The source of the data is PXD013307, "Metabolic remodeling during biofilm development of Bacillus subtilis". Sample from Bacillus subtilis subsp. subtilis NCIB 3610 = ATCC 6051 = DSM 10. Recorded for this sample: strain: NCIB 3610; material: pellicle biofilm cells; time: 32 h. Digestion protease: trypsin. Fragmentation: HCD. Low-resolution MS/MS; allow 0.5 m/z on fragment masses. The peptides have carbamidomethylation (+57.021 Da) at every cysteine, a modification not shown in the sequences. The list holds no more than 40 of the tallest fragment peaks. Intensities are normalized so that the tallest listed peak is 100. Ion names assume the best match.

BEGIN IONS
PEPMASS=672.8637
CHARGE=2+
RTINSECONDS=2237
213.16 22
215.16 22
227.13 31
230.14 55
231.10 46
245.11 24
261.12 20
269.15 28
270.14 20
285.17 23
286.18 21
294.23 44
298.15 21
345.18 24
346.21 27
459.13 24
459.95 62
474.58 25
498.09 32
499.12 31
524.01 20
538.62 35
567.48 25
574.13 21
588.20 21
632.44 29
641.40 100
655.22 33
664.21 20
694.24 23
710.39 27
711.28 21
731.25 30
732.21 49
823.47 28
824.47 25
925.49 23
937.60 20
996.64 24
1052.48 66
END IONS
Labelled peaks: [(294.23, "y2"), (498.09, "b4"), (710.39, "b6"), (823.47, "b7"), (269.15, "b2-NH3"), (664.21, "parent-H2O 2+")]
Leading candidate: ERPDLVLLDM[Oxidation]K (98%)
Mods: oxidation on M10
Calculated monoisotopic mass: 1343.7119 Da
Bonds covered: 4 of 10
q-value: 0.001
Species: Bacillus subtilis